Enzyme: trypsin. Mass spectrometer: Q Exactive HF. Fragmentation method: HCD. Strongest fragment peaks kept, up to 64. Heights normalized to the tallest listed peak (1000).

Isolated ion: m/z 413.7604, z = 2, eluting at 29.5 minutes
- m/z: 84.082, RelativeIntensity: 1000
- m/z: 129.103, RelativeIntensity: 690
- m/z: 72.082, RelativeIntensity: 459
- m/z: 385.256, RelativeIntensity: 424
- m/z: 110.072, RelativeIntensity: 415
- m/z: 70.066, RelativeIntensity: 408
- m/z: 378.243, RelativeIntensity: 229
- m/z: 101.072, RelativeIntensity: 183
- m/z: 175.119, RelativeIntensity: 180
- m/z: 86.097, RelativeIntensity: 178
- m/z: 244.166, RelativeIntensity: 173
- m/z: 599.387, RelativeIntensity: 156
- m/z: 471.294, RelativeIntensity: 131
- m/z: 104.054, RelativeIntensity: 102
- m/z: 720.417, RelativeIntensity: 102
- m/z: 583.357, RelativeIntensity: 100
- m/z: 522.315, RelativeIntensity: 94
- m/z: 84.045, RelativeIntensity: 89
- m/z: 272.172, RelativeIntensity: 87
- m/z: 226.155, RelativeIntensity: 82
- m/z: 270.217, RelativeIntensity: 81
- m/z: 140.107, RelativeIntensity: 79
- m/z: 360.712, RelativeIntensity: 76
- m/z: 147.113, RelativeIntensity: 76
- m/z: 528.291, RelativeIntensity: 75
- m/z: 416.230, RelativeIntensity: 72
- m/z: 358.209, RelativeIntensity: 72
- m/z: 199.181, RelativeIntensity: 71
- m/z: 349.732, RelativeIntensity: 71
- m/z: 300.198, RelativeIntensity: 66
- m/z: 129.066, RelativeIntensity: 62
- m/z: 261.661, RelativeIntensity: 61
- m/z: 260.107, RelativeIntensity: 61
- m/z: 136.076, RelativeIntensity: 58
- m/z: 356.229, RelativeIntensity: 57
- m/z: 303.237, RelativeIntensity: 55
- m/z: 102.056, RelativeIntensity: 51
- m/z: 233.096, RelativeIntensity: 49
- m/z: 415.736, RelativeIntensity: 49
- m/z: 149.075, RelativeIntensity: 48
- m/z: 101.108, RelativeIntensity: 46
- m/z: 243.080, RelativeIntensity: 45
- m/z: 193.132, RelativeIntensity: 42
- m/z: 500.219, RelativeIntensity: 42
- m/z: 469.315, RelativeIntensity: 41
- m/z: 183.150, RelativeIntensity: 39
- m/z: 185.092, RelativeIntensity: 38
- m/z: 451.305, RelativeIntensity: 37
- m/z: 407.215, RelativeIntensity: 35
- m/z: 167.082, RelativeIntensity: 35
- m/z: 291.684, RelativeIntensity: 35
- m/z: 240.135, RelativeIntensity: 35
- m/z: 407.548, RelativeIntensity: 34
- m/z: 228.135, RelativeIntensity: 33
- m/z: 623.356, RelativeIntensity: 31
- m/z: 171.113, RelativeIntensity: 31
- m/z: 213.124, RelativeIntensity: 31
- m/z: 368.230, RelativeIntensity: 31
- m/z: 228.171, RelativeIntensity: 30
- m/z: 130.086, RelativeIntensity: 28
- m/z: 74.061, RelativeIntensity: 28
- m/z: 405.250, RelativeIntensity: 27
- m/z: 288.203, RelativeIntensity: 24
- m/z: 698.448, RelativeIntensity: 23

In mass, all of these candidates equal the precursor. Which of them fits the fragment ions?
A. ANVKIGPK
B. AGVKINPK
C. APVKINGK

Pick B, AGVKINPK. The b and y ions that match come to 4 for A, 13 for B and 2 for C.

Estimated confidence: secure
Identified fragments:
84.082,K-NH3 immonium
129.103,y1-H2O
72.082,V immonium
70.066,P immonium
378.243,y7++
101.072,a2
86.097,L/I immonium
244.166,y2
599.387,y5
471.294,y4
583.357,b6
226.155,b5-H2O++
147.113,y1
358.209,y3
349.732,y6++
300.198,y5++
129.066,b2
356.229,b4
101.108,K immonium
469.315,b5
451.305,b5-H2O
291.684,y5-NH3++
228.135,b3
130.086,y1-NH3
405.250,precursor-NH3++